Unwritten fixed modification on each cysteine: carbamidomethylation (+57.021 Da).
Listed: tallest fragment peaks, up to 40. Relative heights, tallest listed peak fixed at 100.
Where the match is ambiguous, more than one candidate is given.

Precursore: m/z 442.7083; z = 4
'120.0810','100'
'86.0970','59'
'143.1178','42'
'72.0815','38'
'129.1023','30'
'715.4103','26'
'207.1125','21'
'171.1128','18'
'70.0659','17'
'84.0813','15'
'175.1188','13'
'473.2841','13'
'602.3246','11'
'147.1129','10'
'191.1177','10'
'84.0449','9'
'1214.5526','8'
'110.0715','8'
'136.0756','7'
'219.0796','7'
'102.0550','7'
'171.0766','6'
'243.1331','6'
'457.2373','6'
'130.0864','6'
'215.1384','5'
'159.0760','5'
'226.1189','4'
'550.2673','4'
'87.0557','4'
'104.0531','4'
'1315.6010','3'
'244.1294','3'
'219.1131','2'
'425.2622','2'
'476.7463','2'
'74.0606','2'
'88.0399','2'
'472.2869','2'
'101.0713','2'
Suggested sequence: FASFTDADKACEHIR (firm)
Mods: only the fixed ones | Monoisotopic mass: 1766.8046 Da | Intensity explained: 46% | Cleavages seen: 7 of 14 | Protein match: Trifunctional purine biosynthetic protein adenosine-3 (NEMVEDRAFT_v1g114087, A7SD96) | Position in protein: 126-140 | Precursor neutral mass: 1766.804 Da | Order not fixed by the main ion series: F1-A2, S3-F4, A7-D8, K9-E12, H13-I14
Peak labels:
| m/z | ion |
|---|---|
| 74.0606 | imm(T) |
| 84.0449 | imm(E-H2O) |
| 84.0813 | imm(K-NH3) |
| 86.0970 | imm(L/I) |
| 88.0399 | imm(D) |
| 102.0550 | imm(E) |
| 110.0715 | imm(H) |
| 120.0810 | imm(F) |
| 175.1188 | y1+ |
| 191.1177 | a2+ |
| 219.1131 | b2+ |
| 425.2622 | y3+ |
| 457.2373 | y7++ |
| 550.2673 | y9++ |
| 1214.5526 | y10+ |
| 1315.6010 | y11+ |

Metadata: The sample was prepared from Nematostella vectensis. Eggs dejellied with cysteine; lysis in 8 M urea/ammonium bicarbonate, DTT/iodoacetamide, trypsin digestion, C18 StageTip desalting; nanoUHPLC 180-min gradient on 50 cm PepMap C18, Q Exactive Plus, data-dependent top-15 HCD. Digestion was done with trypsin. Peaks come from MaxQuant's processed lists, in which most multiply charged fragments are given as 1+.